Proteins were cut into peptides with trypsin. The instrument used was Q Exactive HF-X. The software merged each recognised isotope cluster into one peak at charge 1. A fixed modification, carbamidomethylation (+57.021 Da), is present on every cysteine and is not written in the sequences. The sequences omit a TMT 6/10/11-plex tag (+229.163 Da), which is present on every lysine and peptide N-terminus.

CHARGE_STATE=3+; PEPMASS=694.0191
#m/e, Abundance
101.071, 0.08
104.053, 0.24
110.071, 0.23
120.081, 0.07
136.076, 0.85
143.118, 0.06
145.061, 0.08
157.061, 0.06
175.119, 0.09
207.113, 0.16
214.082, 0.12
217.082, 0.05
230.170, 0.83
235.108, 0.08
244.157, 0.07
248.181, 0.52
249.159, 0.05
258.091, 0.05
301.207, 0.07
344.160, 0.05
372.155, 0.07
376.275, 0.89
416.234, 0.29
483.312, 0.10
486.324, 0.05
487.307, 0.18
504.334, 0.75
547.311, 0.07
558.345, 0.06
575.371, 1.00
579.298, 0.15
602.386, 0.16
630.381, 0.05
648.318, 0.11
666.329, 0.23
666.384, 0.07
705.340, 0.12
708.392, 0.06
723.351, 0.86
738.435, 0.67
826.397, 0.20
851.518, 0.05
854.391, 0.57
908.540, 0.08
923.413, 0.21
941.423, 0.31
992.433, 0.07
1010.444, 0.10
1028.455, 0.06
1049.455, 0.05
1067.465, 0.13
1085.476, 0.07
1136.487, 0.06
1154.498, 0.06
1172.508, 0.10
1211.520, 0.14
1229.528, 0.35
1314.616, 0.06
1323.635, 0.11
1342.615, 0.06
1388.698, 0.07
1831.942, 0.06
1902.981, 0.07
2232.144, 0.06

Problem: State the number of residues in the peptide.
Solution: Number of residues: 16.

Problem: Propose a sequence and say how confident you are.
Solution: ADYSGMSSGSGLYAQK
Posterior probability: 99%
Could also be: none in contention

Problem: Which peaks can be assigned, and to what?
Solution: 101.071 (immonium Q); 104.053 (immonium M); 136.076 (immonium Y); 145.061 (int(SG)); 207.113 (int(YA-CO)); 230.170 (tag ion); 235.108 (int(YA)); 244.157 (y2-NH3^2); 301.207 (b1); 376.275 (y1); 416.234 (b2); 486.324 (y2-H2O); 487.307 (y2-NH3); 504.334 (y2); 558.345 (y3-NH3); 575.371 (y3); 579.298 (b3); 648.318 (b4-H2O); 666.329 (b4); 705.340 (b5-H2O); 723.351 (b5); 738.435 (y4); 826.397 (a6); 851.518 (y5); 854.391 (b6); 908.540 (y6); 923.413 (b7-H2O); 941.423 (b7); 1010.444 (b8-H2O); 1028.455 (b8); 1067.465 (b9-H2O); 1085.476 (b9); 1154.498 (b10-H2O); 1172.508 (b10); 1211.520 (b11-H2O); 1229.528 (b11); 1314.616 (a12); 1342.615 (b12)

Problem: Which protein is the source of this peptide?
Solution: Serpin B13 (SERPINB13, Q9UIV8), residues 314 to 329.

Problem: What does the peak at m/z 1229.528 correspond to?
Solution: The peak at m/z 1229.528 comes from b11, that is, the first 11 residues (ADYSGMSSGSG), charge 1+.

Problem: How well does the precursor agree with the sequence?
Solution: The calculated m/z comes out at 694.0189, for an error of +0.3 ppm.

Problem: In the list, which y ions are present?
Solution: y1, y2, y3, y4, y5 and y6.